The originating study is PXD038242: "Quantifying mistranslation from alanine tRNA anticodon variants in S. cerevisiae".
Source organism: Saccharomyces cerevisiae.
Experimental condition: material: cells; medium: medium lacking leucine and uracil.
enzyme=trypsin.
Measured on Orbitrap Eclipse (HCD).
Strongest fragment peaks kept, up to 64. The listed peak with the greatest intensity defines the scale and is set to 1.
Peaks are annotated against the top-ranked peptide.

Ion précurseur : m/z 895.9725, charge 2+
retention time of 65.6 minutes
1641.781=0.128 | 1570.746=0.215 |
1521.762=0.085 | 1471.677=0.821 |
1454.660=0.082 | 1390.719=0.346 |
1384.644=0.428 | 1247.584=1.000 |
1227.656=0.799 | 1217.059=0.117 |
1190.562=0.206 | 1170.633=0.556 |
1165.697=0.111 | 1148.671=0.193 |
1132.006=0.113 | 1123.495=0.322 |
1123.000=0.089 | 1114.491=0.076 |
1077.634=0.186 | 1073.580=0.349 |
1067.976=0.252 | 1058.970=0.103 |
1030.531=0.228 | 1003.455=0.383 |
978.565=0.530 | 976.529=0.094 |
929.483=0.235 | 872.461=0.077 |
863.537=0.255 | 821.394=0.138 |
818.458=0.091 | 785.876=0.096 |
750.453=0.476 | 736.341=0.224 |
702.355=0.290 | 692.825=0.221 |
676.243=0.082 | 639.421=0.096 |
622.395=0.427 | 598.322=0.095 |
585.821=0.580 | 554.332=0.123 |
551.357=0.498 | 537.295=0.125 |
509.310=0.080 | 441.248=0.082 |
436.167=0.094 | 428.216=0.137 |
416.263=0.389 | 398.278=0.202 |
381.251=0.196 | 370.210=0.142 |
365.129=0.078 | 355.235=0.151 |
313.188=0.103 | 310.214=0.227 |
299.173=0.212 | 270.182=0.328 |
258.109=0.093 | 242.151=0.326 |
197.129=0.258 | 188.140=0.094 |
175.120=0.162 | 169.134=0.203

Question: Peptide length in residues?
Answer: The peptide has 17 residues.

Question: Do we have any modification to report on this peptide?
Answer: Yes, the peptide has acetylation on K12.

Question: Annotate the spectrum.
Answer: 175.120 is y1+, 270.182 is b3+, 537.295 is y10++, 585.821 is y11++, 818.458 is y7+, 976.529 is y9+, 1073.580 is y10+, 1170.633 is y11+, 1227.656 is y12+, 1390.719 is y13+, 1521.762 is y14+

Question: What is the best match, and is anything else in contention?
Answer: GVLMYGPPGTGK(ac)TLMAR (0.99)